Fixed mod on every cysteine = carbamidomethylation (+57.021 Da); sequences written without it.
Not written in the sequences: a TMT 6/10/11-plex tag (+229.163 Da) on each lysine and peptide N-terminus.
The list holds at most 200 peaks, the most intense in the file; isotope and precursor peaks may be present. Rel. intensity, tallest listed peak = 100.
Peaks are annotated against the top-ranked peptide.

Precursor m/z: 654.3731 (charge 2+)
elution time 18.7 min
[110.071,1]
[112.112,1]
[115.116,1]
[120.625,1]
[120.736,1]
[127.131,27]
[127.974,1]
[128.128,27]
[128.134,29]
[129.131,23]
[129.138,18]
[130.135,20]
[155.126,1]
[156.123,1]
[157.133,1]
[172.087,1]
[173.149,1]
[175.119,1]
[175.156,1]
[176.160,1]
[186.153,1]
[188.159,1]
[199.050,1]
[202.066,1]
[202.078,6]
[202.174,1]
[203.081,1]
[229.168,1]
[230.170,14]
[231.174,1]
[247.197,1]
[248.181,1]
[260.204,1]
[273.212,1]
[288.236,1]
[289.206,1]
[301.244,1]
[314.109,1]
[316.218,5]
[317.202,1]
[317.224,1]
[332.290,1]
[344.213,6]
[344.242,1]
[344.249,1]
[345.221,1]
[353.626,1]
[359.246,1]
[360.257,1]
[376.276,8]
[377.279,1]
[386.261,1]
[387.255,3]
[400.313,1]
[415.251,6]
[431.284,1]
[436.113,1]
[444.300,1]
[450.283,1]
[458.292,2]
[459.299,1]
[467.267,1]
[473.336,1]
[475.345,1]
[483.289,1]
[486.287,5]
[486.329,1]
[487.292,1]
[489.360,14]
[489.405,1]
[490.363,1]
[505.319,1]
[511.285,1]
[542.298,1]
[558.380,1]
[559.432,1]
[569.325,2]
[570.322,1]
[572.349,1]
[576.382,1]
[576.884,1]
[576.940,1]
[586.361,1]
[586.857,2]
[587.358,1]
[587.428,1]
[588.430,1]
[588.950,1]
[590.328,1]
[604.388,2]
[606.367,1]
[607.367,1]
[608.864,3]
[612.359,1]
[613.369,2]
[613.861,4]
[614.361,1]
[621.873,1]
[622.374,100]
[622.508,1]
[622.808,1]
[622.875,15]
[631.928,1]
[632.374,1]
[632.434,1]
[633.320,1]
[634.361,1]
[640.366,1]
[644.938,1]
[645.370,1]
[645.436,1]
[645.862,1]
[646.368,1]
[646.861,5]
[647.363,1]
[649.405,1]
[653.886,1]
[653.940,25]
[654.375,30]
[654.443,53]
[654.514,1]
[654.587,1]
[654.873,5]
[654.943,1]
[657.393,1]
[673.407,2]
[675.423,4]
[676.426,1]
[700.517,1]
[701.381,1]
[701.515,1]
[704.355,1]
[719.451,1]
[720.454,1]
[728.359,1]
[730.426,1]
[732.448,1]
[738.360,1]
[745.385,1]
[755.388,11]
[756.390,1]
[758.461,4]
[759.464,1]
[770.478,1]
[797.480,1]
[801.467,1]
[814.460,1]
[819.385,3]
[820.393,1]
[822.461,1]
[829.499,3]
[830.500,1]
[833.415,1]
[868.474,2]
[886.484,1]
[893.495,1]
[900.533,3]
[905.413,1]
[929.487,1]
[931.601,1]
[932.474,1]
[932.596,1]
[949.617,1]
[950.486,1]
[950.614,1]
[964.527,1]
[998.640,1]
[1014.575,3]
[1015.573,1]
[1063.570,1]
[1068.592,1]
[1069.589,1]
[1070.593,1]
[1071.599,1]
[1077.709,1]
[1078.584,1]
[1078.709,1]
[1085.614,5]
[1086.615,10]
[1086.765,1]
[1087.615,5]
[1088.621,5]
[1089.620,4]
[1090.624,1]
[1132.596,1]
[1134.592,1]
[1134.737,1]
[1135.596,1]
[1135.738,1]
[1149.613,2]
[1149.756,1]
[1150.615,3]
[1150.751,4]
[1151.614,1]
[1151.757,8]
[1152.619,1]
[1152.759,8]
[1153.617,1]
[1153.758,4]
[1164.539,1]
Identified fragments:
- 376.276: y1+
- 489.360: y2+
- 604.388: y3+
- 675.423: y4+
- 822.461: y5+
- 893.495: y6+
- 964.527: y7+
- 344.213: b1+
- 415.251: b2+
- 486.287: b3+
- 633.320: b4+
- 704.355: b5+
- 819.385: b6+
- 932.474: b7+
- 359.246: y1-NH3+
- 758.461: y5-CH4SO+
- 829.499: y6-CH4SO+
- 900.533: y7-CH4SO+
- 569.325: b4-CH4SO+
- 640.366: b5-CH4SO+
- 755.388: b6-CH4SO+
- 868.474: b7-CH4SO+
- 316.218: a1+
- 387.255: a2+
- 458.292: a3+
- 622.374: p-CH4SO++
- 645.370: p-H2O++
- 645.862: p-NH3++
- 654.375: p++
- 230.170: intact tag
- 127.131: tag reporter
- 128.128: tag reporter
- 128.134: tag reporter
- 129.131: tag reporter
- 129.138: tag reporter
- 130.135: tag reporter
- 231.174: intact tag isotope
- 317.224: a1+ isotope
- 377.279: y1+ isotope
- 459.299: a3+ isotope
- 487.292: b3+ isotope
- 490.363: y2+ isotope
- 622.875: p-CH4SO++ isotope
- 646.368: p-NH3++ isotope
- 676.426: y4+ isotope
- 756.390: b6-CH4SO+ isotope
- 759.464: y5-CH4SO+ isotope
- 820.393: b6+ isotope
- 830.500: y6-CH4SO+ isotope
First choice: NAAM(ox)ADIK
Probability correct: 0.99
Modified residues: oxidation on M4
Calculated mass: 1306.7321 Da
Mass error: -0.3 ppm
Cleavages seen: 7 of 7

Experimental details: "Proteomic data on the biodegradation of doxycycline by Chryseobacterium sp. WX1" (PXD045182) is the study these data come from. The sample was prepared from Chryseobacterium sp. P567. Experimental condition: strain: WX1; material: cells; time: 24 h; medium: doxycycline degradation medium. Digestion enzyme: trypsin. MS2 spectra: HCD, acquired on Orbitrap Exploris 480.